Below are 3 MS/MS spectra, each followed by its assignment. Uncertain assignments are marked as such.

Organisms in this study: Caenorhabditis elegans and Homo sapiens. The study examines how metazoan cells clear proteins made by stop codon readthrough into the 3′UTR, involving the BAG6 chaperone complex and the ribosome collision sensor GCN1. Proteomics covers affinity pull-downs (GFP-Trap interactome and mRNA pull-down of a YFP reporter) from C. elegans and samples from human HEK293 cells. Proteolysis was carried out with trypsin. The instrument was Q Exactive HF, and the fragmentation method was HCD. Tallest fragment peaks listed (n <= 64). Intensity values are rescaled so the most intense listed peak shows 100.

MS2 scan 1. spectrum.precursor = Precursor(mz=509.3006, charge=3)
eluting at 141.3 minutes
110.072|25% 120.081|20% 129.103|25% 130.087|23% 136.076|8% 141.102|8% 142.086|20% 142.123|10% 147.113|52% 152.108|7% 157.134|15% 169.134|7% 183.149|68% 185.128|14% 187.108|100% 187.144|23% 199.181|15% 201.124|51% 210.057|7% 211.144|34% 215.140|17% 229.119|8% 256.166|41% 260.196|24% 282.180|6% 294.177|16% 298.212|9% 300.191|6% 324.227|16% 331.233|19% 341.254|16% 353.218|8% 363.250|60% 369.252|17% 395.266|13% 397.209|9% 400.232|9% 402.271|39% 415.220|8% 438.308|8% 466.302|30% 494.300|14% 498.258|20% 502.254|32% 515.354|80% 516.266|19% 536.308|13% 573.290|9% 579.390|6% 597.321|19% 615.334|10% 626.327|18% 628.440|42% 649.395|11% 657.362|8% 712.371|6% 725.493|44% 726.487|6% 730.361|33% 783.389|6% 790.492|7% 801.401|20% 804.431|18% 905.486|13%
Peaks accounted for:
y1 +K	147.113
y2 +I	260.196
y3 +A	331.233
y4 +A	402.271
y5 +L	515.354
y6 +I	628.440
y7 +P	725.493
y7 2+	363.250
y12 2+	649.395
b2 +DI	229.119
b3 +K[Carboxymethyl]	415.220
b4 +T	516.266
b5 +V	615.334
b6 +D	730.361
b7 +A	801.401
y1-H2O	129.103
y1-NH3	130.087
b3-H2O	397.209
b4-H2O	498.258
b5-H2O	597.321
b7-H2O	783.389
a2	201.124
internal LA-CO	157.134
internal PI-CO	183.149
internal LA	185.128
internal PI	211.144
internal LAA	256.166
internal API	282.180
internal ILA	298.212
internal IK[Carboxymethyl]	300.191
internal PIL	324.227
internal ILAA	369.252
internal APIL	395.266
internal PILAA	466.302
internal K[Carboxymethyl]TVD	502.254
internal PILAAI	579.390
ID: DIK[Carboxymethyl]TVDAPILAAIK
Match probability: 0.75

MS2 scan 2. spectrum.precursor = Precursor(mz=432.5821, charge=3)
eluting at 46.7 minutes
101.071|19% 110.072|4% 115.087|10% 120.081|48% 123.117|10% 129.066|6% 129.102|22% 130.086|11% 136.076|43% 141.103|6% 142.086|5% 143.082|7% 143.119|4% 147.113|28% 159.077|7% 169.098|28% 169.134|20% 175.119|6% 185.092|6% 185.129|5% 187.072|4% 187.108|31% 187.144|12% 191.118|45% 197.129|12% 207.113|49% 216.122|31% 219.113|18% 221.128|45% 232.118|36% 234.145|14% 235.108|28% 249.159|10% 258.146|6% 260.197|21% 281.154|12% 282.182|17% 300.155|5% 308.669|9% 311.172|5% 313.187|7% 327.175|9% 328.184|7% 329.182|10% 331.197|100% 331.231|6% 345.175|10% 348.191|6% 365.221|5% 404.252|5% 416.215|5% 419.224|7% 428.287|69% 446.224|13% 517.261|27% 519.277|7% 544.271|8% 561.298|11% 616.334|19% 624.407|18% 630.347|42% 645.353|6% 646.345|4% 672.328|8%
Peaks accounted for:
y1 +K	147.113
y2 +L	260.197
y3 +A	331.231
y4 +P	428.287
y6 +PV	624.407
b2 +AA	143.082
b3 +K[Carboxymethyl]	329.182
b4 +S	416.215
b6 +AG	544.271
b7 +Q	672.328
y1-H2O	129.102
y1-NH3	130.086
b3-H2O	311.172
a2	115.087
imm. Q	101.071
ID: AAK[Carboxymethyl]SAGQPVPALK
Match probability: 0.75

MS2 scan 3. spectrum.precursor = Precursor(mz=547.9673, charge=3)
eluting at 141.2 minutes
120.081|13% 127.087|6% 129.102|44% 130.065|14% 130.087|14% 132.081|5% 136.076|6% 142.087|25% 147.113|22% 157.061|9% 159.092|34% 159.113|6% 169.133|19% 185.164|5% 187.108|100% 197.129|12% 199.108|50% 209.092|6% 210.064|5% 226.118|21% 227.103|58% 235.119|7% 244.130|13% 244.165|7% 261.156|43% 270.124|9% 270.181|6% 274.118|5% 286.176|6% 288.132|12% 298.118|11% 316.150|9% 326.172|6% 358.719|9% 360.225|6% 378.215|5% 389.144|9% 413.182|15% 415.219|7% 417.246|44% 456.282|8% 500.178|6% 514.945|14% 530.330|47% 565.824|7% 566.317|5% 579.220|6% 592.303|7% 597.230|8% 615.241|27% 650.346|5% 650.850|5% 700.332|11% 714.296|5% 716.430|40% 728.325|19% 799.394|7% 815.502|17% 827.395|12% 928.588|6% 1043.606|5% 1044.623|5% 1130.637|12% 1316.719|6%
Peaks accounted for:
y1 +K	147.113
y2 +N	261.156
y3 +V	360.225
y4 +G	417.246
y5 +L	530.330
y6 +K[Carboxymethyl]	716.430
y6 2+	358.719
y7 +V	815.502
y8 +L	928.588
y9 +D	1043.606
y10 +S	1130.637
y10 2+	565.824
y11 +W	1316.719
y13 3+ +PE	514.945
b2 +VP	197.129
b3 +E	326.172
b7	827.395
y1-H2O	129.102
y1-NH3	130.087
y2-NH3	244.130
y8-NH3 2+	456.282
y11-NH3 2+	650.346
a2	169.133
a7	799.394
internal LGV	270.181
internal SDL	316.150
internal WSD	389.144
internal PEW	413.182
internal SDLV	415.219
internal PEWSD	615.241
internal PEWSDL	728.325
imm. W	159.092
y11-NH3 2+ isotope	650.850
ID: VPEWSDLVK[Carboxymethyl]LGVNK
Match probability: 0.75